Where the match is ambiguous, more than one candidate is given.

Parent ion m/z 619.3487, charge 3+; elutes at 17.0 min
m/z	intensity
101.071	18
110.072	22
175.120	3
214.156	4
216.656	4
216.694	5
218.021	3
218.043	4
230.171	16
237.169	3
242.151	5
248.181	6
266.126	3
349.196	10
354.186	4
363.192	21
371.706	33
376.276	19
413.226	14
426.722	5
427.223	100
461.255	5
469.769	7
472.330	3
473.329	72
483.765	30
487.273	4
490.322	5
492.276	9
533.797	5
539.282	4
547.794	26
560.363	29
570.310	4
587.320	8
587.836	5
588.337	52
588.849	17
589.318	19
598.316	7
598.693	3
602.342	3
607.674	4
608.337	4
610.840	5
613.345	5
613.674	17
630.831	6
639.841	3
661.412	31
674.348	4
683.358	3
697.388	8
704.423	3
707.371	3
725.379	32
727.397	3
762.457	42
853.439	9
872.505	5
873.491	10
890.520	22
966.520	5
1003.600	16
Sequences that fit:
#1 (tmt)-EGATHQLQTTSPK(tmt) (confidence 0.99)
PTMs: a TMT 6/10/11-plex tag on the N-terminus and a TMT 6/10/11-plex tag on K13
Calculated mass: 1855.0205 Da
Error: +2.0 ppm
Intensity explained: 73%
Bond coverage: 9 of 12
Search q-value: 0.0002
Observed mass: 1855.024 Da
Order not fixed by the main ion series: E1-A3, T4-H5
Ion assignments:
b6++ 427.223
y2 473.329
y5 762.457
b5 725.379
y4 661.412
b7++ 483.765
y3 560.363
b8++ 547.794
y6 890.520
H immonium 110.072
b5++ 363.192
y1 376.276
b9-H2O++ 589.318
Q immonium 101.071
prec-NH3+++ 613.674
y7 1003.600
whole tag 230.171
y6-NH3 873.491
b6 853.439
a5 697.388
b9++ 598.316
y6-H2O 872.505
prec-H2O+++ 613.345
b7 966.520
int. QL 242.151
b5-H2O++ 354.186
b8-NH3++ 539.282
b3 487.273
b4-H2O 570.310
int. QL-CO 214.156
b5-H2O 707.371
y2++ 237.169
b10-H2O++ 639.841
int. HQ 266.126
b11-H2O++ 683.358

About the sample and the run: Source species: Rattus norvegicus. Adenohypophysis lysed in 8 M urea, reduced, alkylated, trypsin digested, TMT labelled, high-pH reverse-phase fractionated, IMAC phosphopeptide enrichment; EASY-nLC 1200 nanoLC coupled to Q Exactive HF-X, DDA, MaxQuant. Sample details: material: adenohypophysis; multiplexed conditions: negative control and GnRH (gonadorelin) treated. Proteolysis: trypsin. Fragmentation = HCD.